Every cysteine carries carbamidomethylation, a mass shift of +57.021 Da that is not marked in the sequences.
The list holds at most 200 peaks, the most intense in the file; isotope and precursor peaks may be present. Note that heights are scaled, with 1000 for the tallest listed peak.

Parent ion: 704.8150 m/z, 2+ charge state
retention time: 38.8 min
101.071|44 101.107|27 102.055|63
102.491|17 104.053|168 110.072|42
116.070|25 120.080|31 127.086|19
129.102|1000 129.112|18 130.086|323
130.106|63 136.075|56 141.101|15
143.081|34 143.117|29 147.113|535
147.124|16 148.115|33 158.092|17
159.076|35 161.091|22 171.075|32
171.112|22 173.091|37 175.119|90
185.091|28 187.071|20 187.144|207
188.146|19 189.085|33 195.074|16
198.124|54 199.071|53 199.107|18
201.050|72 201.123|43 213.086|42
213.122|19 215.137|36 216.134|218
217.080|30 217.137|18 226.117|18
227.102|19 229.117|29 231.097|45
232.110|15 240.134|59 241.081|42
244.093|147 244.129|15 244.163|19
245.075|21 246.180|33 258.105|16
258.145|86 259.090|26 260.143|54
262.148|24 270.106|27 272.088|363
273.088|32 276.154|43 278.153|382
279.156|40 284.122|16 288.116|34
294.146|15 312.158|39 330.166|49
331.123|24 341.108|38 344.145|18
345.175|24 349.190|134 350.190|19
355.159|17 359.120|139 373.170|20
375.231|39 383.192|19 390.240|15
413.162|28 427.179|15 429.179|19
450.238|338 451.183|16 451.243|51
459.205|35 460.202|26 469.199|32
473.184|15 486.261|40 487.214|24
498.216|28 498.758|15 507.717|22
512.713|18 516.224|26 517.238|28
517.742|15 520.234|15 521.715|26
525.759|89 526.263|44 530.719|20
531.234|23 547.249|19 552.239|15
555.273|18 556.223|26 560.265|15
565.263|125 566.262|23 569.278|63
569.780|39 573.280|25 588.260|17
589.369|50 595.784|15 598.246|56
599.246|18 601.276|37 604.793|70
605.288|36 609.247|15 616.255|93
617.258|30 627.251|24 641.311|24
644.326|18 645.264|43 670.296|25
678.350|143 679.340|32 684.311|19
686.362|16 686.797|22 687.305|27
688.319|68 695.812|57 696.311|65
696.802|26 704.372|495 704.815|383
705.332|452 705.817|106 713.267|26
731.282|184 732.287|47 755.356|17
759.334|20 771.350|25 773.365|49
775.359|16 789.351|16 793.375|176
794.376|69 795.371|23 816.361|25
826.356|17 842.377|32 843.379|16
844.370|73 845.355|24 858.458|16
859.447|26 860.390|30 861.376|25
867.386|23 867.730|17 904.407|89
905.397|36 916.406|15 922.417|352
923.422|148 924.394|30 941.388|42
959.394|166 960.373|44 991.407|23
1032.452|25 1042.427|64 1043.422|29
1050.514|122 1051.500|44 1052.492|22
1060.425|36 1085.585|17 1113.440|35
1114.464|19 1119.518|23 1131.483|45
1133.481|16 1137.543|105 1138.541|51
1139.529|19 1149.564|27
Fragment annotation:
101.107,imm K
102.055,imm E
104.053,imm M
129.102,y1-H2O
130.086,y1-NH3
130.106,y1-H2O iso1
147.113,y1
148.115,y1 iso1
159.076,internal AS
173.091,internal TA
187.071,internal DA
189.085,internal DT-CO
198.124,internal SK-H2O
199.071,internal DT-H2O
201.050,b2
201.123,internal DI-CO
216.134,internal SK
217.080,internal DT
217.137,internal SK iso1
229.117,internal DI
240.134,internal KE-H2O
244.093,a3
245.075,internal ED
258.145,internal KE
260.143,y2-H2O
270.106,internal DTA-H2O
272.088,b3
273.088,b3 iso1
278.153,y2
279.156,y2 iso1
288.116,internal DTA
330.166,internal IDT
331.123,a4
341.108,b4-H2O
344.145,internal DID
345.175,internal SKE
349.190,y3
350.190,y3 iso1
355.159,internal KED-H2O
359.120,b4
373.170,internal KED
450.238,y4
451.243,y4 iso1
460.202,internal SKED
469.199,b5-H2O
473.184,internal EDID
487.214,b5
521.715,b10-H2O²⁺
525.759,y9²⁺
526.263,y9²⁺ iso1
530.719,b10²⁺
547.249,y5-H2O
560.265,y10-H2O²⁺
565.263,y5
566.262,y5 iso1
569.278,y10²⁺
569.780,y10²⁺ iso1
588.260,a6
595.784,y11-H2O²⁺
598.246,b6-H2O
599.246,b6-H2O iso1
604.793,y11²⁺
616.255,b6
617.258,b6 iso1
678.350,y6
695.812,precursor-H2O²⁺
696.311,precursor-H2O²⁺ iso1
704.815,precursor²⁺
713.267,b7-H2O
731.282,b7
732.287,b7 iso1
775.359,y7-H2O
793.375,y7
794.376,y7 iso1
826.356,b8-H2O
844.370,b8
904.407,y8-H2O
905.397,y8-NH3
922.417,y8
923.422,y8 iso1
941.388,b9-H2O
959.394,b9
1042.427,b10-H2O
1043.422,b10-H2O iso1
1050.514,y9
1131.483,b11
1137.543,y10
1138.541,y10 iso1
Candidate: (fo)-GDASKEDIDTAMK
Confidence: 0.90
Mods: formylation on the N-terminus
Molecular formula: C56H93N15O25S
Mass error: -2.4 ppm
Taxon: Homo sapiens
Order taken from the database: G1-D2

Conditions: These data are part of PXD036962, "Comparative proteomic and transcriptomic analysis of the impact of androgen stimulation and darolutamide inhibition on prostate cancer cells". The sample was sourced from Homo sapiens. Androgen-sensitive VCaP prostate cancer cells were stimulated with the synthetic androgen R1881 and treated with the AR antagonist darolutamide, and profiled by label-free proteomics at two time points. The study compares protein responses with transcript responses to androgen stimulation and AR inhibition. Digestion was done with trypsin. For these measurements the instrument was Q Exactive Plus and fragmentation was done by HCD.